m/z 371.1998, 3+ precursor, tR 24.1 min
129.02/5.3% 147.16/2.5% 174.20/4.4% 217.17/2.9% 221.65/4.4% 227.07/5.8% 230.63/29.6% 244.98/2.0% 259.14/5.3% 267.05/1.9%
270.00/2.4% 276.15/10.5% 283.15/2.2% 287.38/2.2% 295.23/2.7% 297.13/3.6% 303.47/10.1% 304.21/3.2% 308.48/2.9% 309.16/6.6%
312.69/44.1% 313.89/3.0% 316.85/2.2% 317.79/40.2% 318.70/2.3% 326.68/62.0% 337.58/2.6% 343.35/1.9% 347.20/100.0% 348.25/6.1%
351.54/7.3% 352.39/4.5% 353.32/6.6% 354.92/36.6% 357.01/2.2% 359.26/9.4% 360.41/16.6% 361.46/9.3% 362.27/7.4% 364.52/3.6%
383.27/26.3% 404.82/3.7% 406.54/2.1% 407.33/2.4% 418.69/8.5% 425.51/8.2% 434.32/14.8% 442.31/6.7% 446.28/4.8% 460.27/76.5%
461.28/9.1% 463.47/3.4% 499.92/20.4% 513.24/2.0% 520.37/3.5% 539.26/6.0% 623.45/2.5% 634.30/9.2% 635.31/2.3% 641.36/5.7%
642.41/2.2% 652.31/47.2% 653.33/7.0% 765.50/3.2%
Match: DAHQSLIATR, very high
Modifications: none | Chemical formula: C46H78N16O16 | Monoisotopic mass: 1110.5782 Da | Share of listed intensity explained: 61% | Backbone bonds with an ion: 4 of 9 | Measured neutral mass: 1110.578 Da | Order taken from the database: D1-S5, T9-R10
Explained peaks:
- y2, 276.15
- y3, 347.20
- y4, 460.27
- y4 2+, 230.63
- b5, 539.26
- b6, 652.31
- b6 2+, 326.68
- b7, 765.50
- b7 2+, 383.27
- b8 2+, 418.69
- y4-H2O, 442.31
- b4-H2O, 434.32
- b6-H2O, 634.30
- b6-H2O 2+, 317.79
- y4 M+1, 461.28
- b6-H2O M+1, 635.31
- b6 M+1, 653.33

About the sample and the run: Synthetic consortia of gut-derived bacteria were grown as single cultures, pairwise cultures and four-member communities in YCFA medium with wheat straw fiber or fructose as the carbon source. Proteomes of cell pellets and supernatants were profiled to test how community partners, versus carbon source, shape each species' protein abundance and functional overlap. Cleaved with trypsin. The fragmentation method was CID. The fragment scans are low resolution (about ±0.5 m/z).